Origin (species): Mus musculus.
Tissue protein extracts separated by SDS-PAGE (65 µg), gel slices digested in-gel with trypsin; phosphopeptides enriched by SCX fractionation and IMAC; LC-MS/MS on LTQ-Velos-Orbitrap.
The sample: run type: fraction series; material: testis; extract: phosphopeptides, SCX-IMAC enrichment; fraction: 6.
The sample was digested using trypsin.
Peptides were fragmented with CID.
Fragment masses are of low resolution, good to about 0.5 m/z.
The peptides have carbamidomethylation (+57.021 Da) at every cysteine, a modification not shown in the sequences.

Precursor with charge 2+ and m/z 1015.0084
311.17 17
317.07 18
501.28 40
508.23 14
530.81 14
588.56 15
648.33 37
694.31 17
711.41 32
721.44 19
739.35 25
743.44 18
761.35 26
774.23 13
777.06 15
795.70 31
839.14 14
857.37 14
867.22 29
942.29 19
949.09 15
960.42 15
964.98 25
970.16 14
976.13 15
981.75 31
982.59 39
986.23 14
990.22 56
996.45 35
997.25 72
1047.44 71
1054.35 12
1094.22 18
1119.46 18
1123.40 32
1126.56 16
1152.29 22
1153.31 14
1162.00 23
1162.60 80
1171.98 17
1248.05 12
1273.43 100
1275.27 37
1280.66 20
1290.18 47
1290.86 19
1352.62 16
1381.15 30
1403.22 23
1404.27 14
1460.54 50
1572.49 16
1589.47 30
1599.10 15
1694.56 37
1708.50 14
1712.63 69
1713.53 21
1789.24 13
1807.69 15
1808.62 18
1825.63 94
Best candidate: YFEEGLQDGNDIFALLGK, probability 0.99
PTMs: none | Molecular formula: C93H137N21O30 | Calculated monoisotopic mass: 2027.9840 Da | Precursor error: +9.0 ppm | Matched intensity: 47% | Protein match: Tetratricopeptide repeat protein 21B (Ttc21b, Q0HA38) | Species: Mus musculus | Observed mass: 2028.002 Da
Matched peaks:
mz,ion
311.17,b2+
317.07,y3+
501.28,y5+
648.33,y6+
739.35,b6+
743.44,y7-H2O+
761.35,y7+
795.70,y15++
839.14,a7+
867.22,b7+
990.22,y9+
1047.44,y10+
1162.60,y11+
1290.18,y12+
1460.54,y14+
1589.47,y15+
1694.56,b15-H2O+
1712.63,b15+
1713.53,b15+ iso1
1807.69,b16-H2O+
1808.62,b16-H2O+ iso1
1825.63,b16+